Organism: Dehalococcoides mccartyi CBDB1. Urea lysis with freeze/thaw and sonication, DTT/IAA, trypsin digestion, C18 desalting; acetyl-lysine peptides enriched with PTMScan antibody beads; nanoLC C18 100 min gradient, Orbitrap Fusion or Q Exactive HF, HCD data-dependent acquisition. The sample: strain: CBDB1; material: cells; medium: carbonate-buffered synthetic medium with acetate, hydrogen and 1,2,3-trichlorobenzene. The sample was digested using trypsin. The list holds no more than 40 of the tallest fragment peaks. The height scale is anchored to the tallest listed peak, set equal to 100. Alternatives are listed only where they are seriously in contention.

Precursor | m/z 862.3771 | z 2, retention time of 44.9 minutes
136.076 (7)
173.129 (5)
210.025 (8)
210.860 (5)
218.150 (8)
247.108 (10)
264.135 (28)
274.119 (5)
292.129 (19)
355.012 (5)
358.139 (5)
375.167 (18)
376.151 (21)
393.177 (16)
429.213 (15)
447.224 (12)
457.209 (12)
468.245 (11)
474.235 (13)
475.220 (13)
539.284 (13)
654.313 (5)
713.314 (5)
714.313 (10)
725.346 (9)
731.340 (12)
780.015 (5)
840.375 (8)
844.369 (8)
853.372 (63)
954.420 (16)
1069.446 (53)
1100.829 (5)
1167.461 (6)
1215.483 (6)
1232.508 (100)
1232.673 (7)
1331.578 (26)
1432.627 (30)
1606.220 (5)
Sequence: QYTVYDNDADASYAK
Probability: 99%
Mods: none | Molecular formula: C75H106N18O29 | Error: +1.4 ppm | Backbone bonds with an ion: 11 of 14 | Protein match: 3-isopropylmalate dehydratase large subunit (leuC, A0A916KMC5) | Organism: Dehalococcoides mccartyi | Observed mass: 1722.740 Da
Peak annotations: 136.076 imm Y, 218.150 y2, 264.135 a2, 274.119 b2-H2O, 292.129 b2, 375.167 b3-H2O, 376.151 b3-NH3, 393.177 b3, 468.245 y4, 474.235 b4-H2O, 475.220 b4-NH3, 539.284 y5, 654.313 y6, 725.346 y7, 840.375 y8, 853.372 p-H2O²⁺, 954.420 y9, 1069.446 y10, 1167.461 b10-H2O, 1215.483 y11-NH3, 1232.508 y11, 1331.578 y12, 1432.627 y13